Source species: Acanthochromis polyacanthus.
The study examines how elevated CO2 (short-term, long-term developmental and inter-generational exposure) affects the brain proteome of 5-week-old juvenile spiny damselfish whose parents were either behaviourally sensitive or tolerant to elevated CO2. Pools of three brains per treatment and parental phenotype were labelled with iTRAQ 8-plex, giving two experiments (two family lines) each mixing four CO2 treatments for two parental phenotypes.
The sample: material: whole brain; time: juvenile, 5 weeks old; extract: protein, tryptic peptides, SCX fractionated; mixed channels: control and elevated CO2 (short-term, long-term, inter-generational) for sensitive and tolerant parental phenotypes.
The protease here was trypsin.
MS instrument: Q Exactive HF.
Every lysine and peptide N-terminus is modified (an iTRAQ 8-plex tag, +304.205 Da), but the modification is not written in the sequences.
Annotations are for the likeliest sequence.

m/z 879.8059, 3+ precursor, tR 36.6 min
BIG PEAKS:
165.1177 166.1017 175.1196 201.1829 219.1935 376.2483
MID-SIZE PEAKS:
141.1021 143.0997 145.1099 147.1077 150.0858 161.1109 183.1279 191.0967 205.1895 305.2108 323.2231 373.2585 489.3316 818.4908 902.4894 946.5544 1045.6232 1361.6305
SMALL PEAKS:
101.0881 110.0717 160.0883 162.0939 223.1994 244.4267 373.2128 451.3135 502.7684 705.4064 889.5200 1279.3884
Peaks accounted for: y1 at 175.1196, b1 at 376.2483, b2 at 489.3316, b4 at 705.4064, b5 at 818.4908, b6 at 889.5200, b7 at 946.5544, b8 at 1045.6232, y11-NH3 at 1361.6305, whole tag at 305.2108
Putative peptide: AISELAGVTLPYDTLDEVRDR
Estimated confidence: 0.90
Formula: C108[13C]7H189N30[15N]O39
Monoisotopic mass: 2636.3964 Da
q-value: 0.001
Protein match: NADH-ubiquinone oxidoreductase 75 kDa subunit, mitochondrial (A0A3Q1FM77)
Protein positions: 636-656
Measured neutral mass: 2636.396 Da
Order taken from the database: S3-E4, T9-D20